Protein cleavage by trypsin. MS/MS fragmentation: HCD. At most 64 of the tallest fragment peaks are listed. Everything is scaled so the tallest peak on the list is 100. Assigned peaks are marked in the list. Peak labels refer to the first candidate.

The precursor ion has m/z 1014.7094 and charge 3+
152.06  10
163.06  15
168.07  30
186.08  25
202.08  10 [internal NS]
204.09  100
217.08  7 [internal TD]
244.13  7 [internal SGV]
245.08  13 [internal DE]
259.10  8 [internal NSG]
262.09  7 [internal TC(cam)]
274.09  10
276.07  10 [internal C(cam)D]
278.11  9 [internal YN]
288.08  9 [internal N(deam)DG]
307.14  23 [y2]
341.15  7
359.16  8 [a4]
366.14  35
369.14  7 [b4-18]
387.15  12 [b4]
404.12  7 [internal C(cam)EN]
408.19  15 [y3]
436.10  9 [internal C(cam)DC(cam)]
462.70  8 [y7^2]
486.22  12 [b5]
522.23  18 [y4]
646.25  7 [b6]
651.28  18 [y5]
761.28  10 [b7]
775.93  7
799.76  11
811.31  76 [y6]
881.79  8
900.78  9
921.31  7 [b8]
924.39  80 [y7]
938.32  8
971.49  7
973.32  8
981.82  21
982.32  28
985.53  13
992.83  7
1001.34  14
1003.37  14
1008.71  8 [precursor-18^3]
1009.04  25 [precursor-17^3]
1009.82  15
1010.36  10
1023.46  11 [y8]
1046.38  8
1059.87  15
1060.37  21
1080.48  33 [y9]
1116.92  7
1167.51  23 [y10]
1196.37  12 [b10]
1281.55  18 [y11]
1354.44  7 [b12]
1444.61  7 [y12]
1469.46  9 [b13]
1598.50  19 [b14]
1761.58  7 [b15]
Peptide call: VN(deam)DGVC(cam)DC(cam)C(cam)DGTDEYNSGVIC(cam)ENTC(cam)K, 95%
Mods: deamidation on N2, carbamidomethylation on C6, carbamidomethylation on C8, carbamidomethylation on C9, carbamidomethylation on C21 and carbamidomethylation on C25
Formula: C116H180N34O52S5
Theoretical neutral mass: 3041.1089 Da
Error: -0.8 ppm
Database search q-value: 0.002
Neutral mass: 3041.106 Da